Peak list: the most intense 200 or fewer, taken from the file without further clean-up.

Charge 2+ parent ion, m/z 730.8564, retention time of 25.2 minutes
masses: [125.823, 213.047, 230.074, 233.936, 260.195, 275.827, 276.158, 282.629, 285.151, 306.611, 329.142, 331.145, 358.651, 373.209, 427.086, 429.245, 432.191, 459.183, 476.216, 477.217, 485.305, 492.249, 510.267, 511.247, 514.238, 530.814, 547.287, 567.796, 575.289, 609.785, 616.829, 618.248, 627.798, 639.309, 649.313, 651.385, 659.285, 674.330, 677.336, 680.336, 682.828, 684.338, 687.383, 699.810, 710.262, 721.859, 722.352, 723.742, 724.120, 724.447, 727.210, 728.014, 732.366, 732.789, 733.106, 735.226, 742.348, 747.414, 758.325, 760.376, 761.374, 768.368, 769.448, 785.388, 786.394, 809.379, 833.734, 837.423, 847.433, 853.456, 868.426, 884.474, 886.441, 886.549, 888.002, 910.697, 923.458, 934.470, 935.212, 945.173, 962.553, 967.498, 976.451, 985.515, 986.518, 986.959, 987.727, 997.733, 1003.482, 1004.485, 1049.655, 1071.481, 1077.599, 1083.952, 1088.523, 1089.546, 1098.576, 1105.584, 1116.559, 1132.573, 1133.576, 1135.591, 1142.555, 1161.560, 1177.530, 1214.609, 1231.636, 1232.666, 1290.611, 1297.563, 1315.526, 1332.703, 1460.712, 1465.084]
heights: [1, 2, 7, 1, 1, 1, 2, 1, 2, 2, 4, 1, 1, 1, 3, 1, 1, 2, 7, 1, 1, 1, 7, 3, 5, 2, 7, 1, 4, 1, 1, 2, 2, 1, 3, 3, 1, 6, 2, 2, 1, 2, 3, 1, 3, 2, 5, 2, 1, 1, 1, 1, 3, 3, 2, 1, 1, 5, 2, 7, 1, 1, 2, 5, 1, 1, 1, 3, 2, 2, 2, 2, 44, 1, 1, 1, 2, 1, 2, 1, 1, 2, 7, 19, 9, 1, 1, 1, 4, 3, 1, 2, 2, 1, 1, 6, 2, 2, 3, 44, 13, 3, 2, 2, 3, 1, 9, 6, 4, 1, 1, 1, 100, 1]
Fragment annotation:
| m/z | ion |
|---|---|
| 1460.712 | precursor |
| 886.441 | y7 |
| 1132.573 | y9 |
| 985.515 | y8 |
| 1133.576 | y9 isotope |
| 1231.636 | y10 |
| 986.518 | y8 isotope |
| 547.287 | a5 |
| 510.267 | y4 |
| 230.074 | b2 |
| 476.216 | b4 |
| 785.388 | y6 |
| 722.352 | precursor-NH3++ |
| 514.238 | internal-TQFH |
| 575.289 | b5 |
| 329.142 | b3 |
| 967.498 | y8-H2O |
| 213.047 | b2-NH3 |
| 721.859 | precursor-H2O++ |
| 459.183 | b4-NH3 |
| 1071.481 | b9-NH3 |
| 276.158 | y2 |
| 868.426 | y7-H2O |
| 373.209 | y3 |
| 786.394 | y6 isotope |
| 492.249 | y4-H2O |
| 1088.523 | b9 |
| 477.217 | b4 isotope |
| 1214.609 | y10-NH3 |
| 1297.563 | b11-NH3 |
| 768.368 | y6-NH3 |
Sequences that fit: {"DNVFVTQFHPEK": "99%"}
Calculated monoisotopic mass: 1459.7096 Da
Error: -7.8 ppm
Matched intensity: 67%
Cleavages seen: 8 of 11
Protein: Imidazole glycerol phosphate synthase hisHF (PDIGIT_LOCUS7626, A0A9W4XN40)
Position in protein: 225-236
Measured neutral mass: 1459.698 Da

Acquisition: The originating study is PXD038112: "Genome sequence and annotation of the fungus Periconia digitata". The sample comes from Periconia digitata. Sample conditions: strain: Y3 (CNCM I-4278); material: mycelium. Cleavage enzyme: trypsin. Run on timsTOF Pro.